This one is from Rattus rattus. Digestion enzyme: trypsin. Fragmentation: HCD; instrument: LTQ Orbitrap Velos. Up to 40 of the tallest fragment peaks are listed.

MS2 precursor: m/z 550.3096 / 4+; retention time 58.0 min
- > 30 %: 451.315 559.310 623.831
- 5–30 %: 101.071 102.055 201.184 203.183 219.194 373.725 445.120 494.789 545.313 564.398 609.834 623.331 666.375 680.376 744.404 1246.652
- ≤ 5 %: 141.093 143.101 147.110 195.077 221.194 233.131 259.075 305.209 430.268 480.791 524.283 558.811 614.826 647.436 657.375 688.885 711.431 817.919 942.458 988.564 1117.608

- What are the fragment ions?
  451.315 -> y1 | 564.398 -> y2 | 711.431 -> y3 | 373.725 -> b4++ | 430.268 -> b5++ | 988.564 -> b6 | 494.789 -> b6++ | 1117.608 -> b7 | 559.310 -> b7++ | 1246.652 -> b8 | 623.831 -> b8++ | 680.376 -> b9++ | 744.404 -> b10++ | 817.919 -> b11++ | 647.436 -> y3-CH4SO | 614.826 -> b8-H2O++ | 101.071 -> imm Q | 102.055 -> imm E | 305.209 -> intact tag

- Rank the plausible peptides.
  (+304.21)-GLRDLEEEIQM(+15.99)LK(+304.21) [near certain]

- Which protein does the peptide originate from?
  ELKS/Rab6-interacting/CAST family member 1 (Erc1, Q811U3, Rattus norvegicus), residues 397 to 409.

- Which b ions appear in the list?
  b4, b5, b6, b7, b8, b9, b10 and b11.

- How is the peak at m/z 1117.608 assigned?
  It is b7 at m/z 1117.608: the first 7 residues (GLRDLEE), charge 1+.